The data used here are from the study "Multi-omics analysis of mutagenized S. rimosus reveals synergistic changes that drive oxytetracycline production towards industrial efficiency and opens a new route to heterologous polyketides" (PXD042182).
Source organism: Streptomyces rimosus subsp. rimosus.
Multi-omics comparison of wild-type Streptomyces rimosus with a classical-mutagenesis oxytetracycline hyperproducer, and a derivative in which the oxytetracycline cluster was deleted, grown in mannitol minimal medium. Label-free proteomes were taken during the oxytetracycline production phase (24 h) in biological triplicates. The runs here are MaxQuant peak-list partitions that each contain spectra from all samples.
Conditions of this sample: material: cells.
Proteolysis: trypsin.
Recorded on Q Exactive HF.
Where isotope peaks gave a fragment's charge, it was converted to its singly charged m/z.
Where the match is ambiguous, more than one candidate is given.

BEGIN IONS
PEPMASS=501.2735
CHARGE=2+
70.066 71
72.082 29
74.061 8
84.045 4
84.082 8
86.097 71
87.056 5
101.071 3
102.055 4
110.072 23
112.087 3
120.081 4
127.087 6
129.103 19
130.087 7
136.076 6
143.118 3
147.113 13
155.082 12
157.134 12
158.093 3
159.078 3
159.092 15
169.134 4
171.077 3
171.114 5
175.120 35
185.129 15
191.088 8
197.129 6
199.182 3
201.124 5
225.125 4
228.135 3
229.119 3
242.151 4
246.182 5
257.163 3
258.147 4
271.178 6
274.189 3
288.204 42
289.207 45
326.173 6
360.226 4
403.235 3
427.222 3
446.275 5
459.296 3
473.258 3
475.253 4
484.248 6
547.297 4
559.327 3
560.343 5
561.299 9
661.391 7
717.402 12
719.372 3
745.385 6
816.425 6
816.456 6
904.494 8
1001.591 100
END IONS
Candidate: PGWTTVNVK, probability 99%
Mods: none; Elemental formula: C46H72N12O13; Share of listed intensity explained: 30%; Protein match: Alcohol dehydrogenase (SRIMR7_13025, A0ABY3YYF3); Residues: 30-38; Taxon: Streptomyces rimosus; Observed mass: 1000.532 Da; Order not shown by the fragments: none
Peak labels: 70.066 imm. P | 72.082 imm. V | 74.061 imm. T | 84.082 imm. K-NH3 | 87.056 imm. N | 127.087 a2 | 129.103 y1-H2O | 130.087 y1-NH3 | 147.113 y1 | 155.082 b2 | 159.092 imm. W | 246.182 y2 | 360.226 y3 | 459.296 y4 | 560.343 y5 | 661.391 y6 | 904.494 y8